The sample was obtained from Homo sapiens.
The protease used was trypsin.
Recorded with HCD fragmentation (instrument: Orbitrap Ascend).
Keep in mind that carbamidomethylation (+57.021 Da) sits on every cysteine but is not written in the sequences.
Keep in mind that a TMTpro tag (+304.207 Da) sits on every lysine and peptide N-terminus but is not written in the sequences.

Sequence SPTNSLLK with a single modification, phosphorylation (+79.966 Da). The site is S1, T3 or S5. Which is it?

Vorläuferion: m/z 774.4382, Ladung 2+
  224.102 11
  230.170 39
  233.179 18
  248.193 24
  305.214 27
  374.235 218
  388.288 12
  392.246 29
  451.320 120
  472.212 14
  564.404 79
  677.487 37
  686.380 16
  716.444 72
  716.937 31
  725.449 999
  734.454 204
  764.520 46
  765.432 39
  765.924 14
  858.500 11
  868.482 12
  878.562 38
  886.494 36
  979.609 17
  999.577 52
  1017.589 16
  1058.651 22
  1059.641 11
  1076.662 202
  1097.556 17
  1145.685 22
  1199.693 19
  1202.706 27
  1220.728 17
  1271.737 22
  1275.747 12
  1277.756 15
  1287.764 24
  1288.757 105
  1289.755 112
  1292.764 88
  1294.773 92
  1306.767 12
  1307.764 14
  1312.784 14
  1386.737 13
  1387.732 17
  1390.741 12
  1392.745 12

The modification is on S1: S[+79.9663]PTNSLLK. Ion evidence (b1 at 472.212, y6 at 979.609 and y7 at 1076.662) fits S1, not T3. The ions y4 at 764.520, y5 at 878.562 and y7 at 1076.662 fit S1 and not S5.

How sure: 99%
Fragment annotation: 451.320: y1 | 564.404: y2 | 677.487: y3 | 764.520: y4 | 878.562: y5 | 979.609: y6 | 1076.662: y7 | 472.212: b1 | 1097.556: b7 | 1058.651: y7-H2O | 1059.641: y7-NH3 | 686.380: b4-H3PO4 | 886.494: b6-H3PO4 | 999.577: b7-H3PO4 | 725.449: precursor-H3PO4(2+) | 765.432: precursor-H2O(2+) | 765.924: precursor-NH3(2+) | 305.214: whole tag